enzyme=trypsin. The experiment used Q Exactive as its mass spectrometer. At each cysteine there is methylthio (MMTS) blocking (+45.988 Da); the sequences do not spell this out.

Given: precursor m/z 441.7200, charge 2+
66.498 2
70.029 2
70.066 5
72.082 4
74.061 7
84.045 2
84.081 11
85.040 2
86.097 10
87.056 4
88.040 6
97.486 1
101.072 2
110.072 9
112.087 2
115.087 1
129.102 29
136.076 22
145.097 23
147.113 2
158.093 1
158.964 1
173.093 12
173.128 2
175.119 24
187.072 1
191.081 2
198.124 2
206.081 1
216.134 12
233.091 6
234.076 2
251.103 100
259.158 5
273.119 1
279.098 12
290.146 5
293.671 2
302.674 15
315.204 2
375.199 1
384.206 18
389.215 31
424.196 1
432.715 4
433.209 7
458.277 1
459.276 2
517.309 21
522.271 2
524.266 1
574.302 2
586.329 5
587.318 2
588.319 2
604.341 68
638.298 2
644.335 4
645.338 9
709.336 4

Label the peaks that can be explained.
251.103 = a2, 604.341 = y5, 389.215 = y3, 175.119 = y1, 136.076 = immonium Y, 517.309 = y4, 384.206 = y6²⁺, 302.674 = y5²⁺, 279.098 = b2, 216.134 = int. SK, 84.081 = immonium K-NH3, 433.209 = p-NH3²⁺, 88.040 = a1, 290.146 = y2, 586.329 = y5-H2O, 259.158 = y4²⁺, 432.715 = p-H2O²⁺, 72.082 = immonium V, 198.124 = int. SK-H2O, 112.087 = immonium R-NH3, 587.318 = y5-NH3, 315.204 = int. SKV, 293.671 = y5-H2O²⁺, 158.093 = y1-NH3, 375.199 = y6-H2O²⁺, 273.119 = y2-NH3

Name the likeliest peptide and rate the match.
DYSKVDR
How sure: 0.99
Alternative assignments: none close

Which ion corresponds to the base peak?
At m/z 251.103 the ion is a2, which denotes the first 2 residues (DY), charge 1+, minus CO.